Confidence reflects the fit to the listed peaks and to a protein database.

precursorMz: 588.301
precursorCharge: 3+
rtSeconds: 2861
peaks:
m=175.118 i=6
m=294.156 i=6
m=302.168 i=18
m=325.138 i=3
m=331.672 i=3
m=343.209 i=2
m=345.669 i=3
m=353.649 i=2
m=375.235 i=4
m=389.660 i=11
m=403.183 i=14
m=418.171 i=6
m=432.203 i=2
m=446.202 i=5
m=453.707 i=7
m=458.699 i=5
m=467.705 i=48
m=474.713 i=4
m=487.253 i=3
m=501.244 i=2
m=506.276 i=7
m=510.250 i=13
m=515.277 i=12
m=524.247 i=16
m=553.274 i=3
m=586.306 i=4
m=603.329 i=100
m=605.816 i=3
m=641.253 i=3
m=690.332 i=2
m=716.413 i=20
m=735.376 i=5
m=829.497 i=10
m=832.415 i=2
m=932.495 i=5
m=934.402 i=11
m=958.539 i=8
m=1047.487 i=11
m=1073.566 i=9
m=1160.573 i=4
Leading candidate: VGHSTAHDEIIPMSIR
Reliability: high, 99%
PTMs: none | Calculated mass: 1761.8832 Da | Bond coverage: 11 of 15 | From protein: Malectin (MLEC, Q14165) | Position in protein: 159-174 | Measured neutral mass: 1761.881 Da
Ion assignments:
m/z 175.118: y1
m/z 294.156: b3
m/z 302.168: y5^2
m/z 345.669: b7^2
m/z 375.235: y3
m/z 403.183: b8^2
m/z 458.699: b9-H2O^2
m/z 467.705: b9^2
m/z 506.276: y4
m/z 524.247: b10^2
m/z 553.274: b6
m/z 586.306: y5-NH3
m/z 603.329: y5
m/z 605.816: y10^2
m/z 690.332: b7
m/z 716.413: y6
m/z 735.376: y13^2
m/z 829.497: y7
m/z 832.415: y15^2
m/z 934.402: b9
m/z 958.539: y8
m/z 1047.487: b10
m/z 1073.566: y9
m/z 1160.573: b11

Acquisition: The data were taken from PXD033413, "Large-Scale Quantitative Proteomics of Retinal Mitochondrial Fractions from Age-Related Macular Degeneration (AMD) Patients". The biological source of the sample is Homo sapiens. Experimental condition: material: retinal pigment epithelium, organelle-enriched fraction; clinical group: no AMD (Minnesota Grading System stage 1). Peptides were produced with trypsin as the protease. Tandem mass spectra were obtained on Orbitrap Fusion Lumos.